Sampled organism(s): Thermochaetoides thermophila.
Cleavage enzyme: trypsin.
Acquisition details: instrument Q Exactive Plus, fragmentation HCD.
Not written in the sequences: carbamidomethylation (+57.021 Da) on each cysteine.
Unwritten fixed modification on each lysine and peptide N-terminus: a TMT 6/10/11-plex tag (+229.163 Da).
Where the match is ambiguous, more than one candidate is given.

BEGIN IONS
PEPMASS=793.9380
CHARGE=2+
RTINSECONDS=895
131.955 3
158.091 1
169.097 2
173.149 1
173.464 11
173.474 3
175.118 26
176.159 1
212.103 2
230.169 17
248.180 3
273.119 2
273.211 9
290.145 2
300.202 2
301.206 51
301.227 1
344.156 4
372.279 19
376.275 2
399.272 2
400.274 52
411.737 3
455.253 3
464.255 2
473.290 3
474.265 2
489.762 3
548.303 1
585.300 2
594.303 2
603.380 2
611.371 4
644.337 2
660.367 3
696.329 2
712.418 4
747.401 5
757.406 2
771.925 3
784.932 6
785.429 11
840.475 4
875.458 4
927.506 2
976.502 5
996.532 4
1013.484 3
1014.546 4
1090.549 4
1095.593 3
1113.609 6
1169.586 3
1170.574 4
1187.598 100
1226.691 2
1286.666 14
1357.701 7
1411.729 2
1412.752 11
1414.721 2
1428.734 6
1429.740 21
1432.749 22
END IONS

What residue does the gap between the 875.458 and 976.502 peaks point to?
Between the peaks lies a gap of 101.044, matching threonine (T), for which the residue mass is 101.048.

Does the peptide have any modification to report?
No.

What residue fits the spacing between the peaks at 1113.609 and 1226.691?
Gap of 113.082 observed, consistent with residue mass 113.084 for leucine or isoleucine (L/I).

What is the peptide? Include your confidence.
AVPNTQSSVLADR
Match confidence: firm
Alternative assignments: none close

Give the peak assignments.
m/z 1187.598: y_11
m/z 400.274: b_2
m/z 301.206: b_1
m/z 175.118: y_1
m/z 372.279: a_2
m/z 230.169: whole tag
m/z 1286.666: y_12
m/z 785.429: parent-NH3++
m/z 1412.752: b_12
m/z 273.211: a_1
m/z 1113.609: b_9
m/z 784.932: parent-H2O++
m/z 976.502: y_9
m/z 747.401: y_7
m/z 840.475: b_6
m/z 712.418: b_5
m/z 1090.549: y_10
m/z 1170.574: y_11-NH3
m/z 875.458: y_8
m/z 1014.546: b_8
m/z 611.371: b_4
m/z 344.156: y_3-NH3
m/z 996.532: b_8-H2O
m/z 1169.586: y_11-H2O
m/z 1095.593: b_9-H2O
m/z 660.367: y_6
m/z 474.265: y_4
m/z 927.506: b_7
m/z 594.303: y_11++
m/z 290.145: y_2
m/z 1226.691: b_10
m/z 273.119: y_2-NH3
m/z 212.103: int(PN)
m/z 585.300: y_11-H2O++
m/z 158.091: y_1-NH3

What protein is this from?
Magnesium-dependent phosphatase-like protein (CTHT_0037470, G0S7Y7, Chaetomium thermophilum), residues 57 to 69.

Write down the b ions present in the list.
b1, b2, b4, b5, b6, b7, b8, b9, b10 and b12.

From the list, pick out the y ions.
y1, y2, y4, y6, y7, y8, y9, y10, y11 and y12.